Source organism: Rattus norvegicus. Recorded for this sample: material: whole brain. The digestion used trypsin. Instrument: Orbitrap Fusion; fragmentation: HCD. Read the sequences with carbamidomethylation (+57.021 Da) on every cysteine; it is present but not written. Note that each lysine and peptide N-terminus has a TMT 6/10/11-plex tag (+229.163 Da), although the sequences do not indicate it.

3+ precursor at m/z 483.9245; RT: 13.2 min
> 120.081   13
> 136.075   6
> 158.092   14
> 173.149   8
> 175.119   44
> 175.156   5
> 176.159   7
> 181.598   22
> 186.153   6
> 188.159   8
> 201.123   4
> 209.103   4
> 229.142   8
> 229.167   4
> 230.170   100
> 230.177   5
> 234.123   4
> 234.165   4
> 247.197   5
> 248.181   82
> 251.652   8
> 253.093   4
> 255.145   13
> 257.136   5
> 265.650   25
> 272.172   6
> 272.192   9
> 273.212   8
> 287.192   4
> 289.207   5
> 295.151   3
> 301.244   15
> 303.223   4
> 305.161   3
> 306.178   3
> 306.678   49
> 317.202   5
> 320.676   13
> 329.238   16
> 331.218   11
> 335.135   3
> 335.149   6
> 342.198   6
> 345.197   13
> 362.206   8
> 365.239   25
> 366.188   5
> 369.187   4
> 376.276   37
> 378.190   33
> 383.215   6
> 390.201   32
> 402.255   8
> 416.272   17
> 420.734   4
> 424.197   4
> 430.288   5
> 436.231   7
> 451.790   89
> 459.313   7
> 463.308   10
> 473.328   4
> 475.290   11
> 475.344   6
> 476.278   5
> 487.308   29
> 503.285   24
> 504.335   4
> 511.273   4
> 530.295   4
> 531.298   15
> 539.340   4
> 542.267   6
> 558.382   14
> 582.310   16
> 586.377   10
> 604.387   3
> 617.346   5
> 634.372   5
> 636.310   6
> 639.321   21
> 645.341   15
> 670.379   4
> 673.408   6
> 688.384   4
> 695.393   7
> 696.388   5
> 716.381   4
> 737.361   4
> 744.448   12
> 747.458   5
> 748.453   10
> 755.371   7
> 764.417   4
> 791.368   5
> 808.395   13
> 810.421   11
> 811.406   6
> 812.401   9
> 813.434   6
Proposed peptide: CLHDIAQAHR - 0.99
Mods: only the fixed ones | Chemical formula: C58[13C]4H101N20[15N]O17S | Calculated mass: 1448.7510 Da | Error: +0.5 ppm | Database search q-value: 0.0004
Ion assignments: y1 (175.12); y3 (383.22); y4 (511.27); y5 (582.31); y6 (695.39); y7 (810.42); b1 (390.20); b2 (503.29); b3²⁺ (320.68); b4 (755.37); b4²⁺ (378.19); y1-NH3 (158.09); y2-NH3 (295.15); y3-NH3 (366.19); b4-H2O (737.36); b4-H2O²⁺ (369.19); a1 (362.21); a2 (475.29); whole tag (230.17)